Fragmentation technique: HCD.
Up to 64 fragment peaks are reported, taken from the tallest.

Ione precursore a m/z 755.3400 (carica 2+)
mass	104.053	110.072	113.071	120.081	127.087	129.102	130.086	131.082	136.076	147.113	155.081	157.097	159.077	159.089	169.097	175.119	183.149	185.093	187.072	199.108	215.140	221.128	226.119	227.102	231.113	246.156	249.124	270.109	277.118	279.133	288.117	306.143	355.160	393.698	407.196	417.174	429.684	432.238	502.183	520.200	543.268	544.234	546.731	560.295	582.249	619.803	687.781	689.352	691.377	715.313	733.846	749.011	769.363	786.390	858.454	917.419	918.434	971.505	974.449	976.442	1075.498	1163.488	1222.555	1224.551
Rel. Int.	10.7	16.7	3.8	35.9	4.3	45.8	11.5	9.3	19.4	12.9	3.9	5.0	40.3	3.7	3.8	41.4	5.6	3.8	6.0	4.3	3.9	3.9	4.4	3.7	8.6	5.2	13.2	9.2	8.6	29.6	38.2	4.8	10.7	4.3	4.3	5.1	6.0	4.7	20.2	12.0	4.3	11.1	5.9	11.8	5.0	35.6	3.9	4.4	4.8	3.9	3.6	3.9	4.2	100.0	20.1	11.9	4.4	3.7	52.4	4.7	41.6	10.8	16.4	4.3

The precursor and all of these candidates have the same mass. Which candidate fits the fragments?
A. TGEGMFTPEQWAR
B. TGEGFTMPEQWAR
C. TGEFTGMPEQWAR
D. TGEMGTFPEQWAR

The answer is C, TGEFTGMPEQWAR.

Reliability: 0.99
Annotation:
| m/z | ion |
|---|---|
| 175.119 | y1 |
| 246.156 | y2 |
| 432.238 | y3 |
| 560.295 | y4 |
| 786.390 | y6 |
| 393.698 | y6++ |
| 917.419 | y7 |
| 974.449 | y8 |
| 1075.498 | y9 |
| 1222.555 | y10 |
| 159.077 | b2 |
| 288.117 | b3 |
| 543.268 | y4-NH3 |
| 769.363 | y6-NH3 |
| 270.109 | b3-H2O |
| 417.174 | b4-H2O |
| 131.082 | a2 |
| 187.072 | int GE |
| 199.108 | int PE-CO |
| 221.128 | int FT-CO |
| 227.102 | int PE |
| 231.113 | int FT-H2O |
| 249.124 | int FT |
| 277.118 | int EF |
| 306.143 | int FTG |
| 355.160 | int PEQ |
| 104.053 | imm(M) |
| 120.081 | imm(F) |
| 159.089 | imm(W) |